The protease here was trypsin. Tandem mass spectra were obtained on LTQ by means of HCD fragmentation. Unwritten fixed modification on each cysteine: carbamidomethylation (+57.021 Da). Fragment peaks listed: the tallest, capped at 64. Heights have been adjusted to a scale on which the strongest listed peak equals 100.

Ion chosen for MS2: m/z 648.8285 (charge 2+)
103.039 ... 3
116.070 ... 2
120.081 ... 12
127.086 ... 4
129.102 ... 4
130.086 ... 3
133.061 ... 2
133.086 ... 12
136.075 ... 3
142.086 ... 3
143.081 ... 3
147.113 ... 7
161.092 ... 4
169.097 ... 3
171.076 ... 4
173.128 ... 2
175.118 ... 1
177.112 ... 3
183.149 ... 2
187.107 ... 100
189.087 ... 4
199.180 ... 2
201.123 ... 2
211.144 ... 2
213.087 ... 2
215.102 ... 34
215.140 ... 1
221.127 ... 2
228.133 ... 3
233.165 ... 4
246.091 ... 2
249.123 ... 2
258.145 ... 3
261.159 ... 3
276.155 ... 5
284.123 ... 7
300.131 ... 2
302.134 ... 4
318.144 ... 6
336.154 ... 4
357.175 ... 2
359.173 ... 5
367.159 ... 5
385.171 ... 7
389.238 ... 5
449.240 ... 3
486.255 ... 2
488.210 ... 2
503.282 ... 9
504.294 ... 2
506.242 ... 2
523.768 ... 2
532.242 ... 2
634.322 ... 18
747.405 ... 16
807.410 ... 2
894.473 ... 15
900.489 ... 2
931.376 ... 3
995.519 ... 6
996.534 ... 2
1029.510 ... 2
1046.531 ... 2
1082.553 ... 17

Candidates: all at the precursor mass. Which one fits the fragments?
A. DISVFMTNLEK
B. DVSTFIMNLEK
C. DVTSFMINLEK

The answer is B. Counting the matched b and y ions gives 4 for A, 11 for B and 8 for C.

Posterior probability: 99%
Labelled peaks:
imm. F: 120.081
y1-H2O+: 129.102
y1-NH3+: 130.086
y1+: 147.113
int ST-CO: 161.092
int ST-H2O: 171.076
a2+: 187.107
int ST: 189.087
b2+: 215.102
int TF-CO: 221.127
int NL: 228.133
int FI-CO: 233.165
int MN: 246.091
int TF: 249.123
y2-H2O+: 258.145
int FI: 261.159
y2+: 276.155
b3-H2O+: 284.123
b3+: 302.134
int STF-H2O: 318.144
int STF: 336.154
int NLE: 357.175
int IMN: 359.173
b4-H2O+: 385.171
y3+: 389.238
int STFI: 449.240
y4-NH3+: 486.255
y4+: 503.282
int FIMN: 506.242
b5-H2O+: 532.242
y5+: 634.322
y6+: 747.405
y7+: 894.473
y8+: 995.519
y9+: 1082.553